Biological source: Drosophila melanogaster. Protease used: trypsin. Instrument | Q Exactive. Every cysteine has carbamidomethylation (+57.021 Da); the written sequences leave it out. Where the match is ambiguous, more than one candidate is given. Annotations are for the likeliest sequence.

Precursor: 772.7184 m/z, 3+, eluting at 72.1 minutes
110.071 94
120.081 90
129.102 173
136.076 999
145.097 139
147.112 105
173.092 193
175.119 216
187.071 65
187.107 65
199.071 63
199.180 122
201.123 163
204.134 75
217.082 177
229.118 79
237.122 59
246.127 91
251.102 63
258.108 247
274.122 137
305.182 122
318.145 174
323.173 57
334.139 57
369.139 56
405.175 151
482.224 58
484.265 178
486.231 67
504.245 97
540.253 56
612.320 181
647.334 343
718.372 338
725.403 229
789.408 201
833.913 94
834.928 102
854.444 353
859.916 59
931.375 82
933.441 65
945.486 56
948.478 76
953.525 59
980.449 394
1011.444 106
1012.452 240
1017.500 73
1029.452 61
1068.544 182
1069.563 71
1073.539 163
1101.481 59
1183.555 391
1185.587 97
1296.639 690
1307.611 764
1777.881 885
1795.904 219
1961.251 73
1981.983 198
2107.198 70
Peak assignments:
175.119	y1
484.265	y4
612.320	y5
725.403	y6
854.444	y7
953.525	y8
1068.544	y9
1183.555	y10
1296.639	y11
833.913	y15(2+)
173.092	b2
1777.881	y16-NH3
318.145	b3-H2O
405.175	b4-H2O
504.245	b5-H2O
145.097	a2
187.071	int. GE
187.107	int. SV
201.123	int. LD-CO
229.118	int. LD
251.102	int. YS
258.108	int. GEA
110.071	imm(H)
136.076	imm(Y)
Peptide: ATYSVQGEAILDDVELQTAHR - 99%
Mods: none; Chemical formula: C99H158N28O36; Calculated monoisotopic mass: 2315.1394 Da; Error: -2.6 ppm; Share of listed intensity explained: 52%; Backbone bonds with an ion: 11 of 20; Organism: Drosophila melanogaster; Neutral mass: 2315.133 Da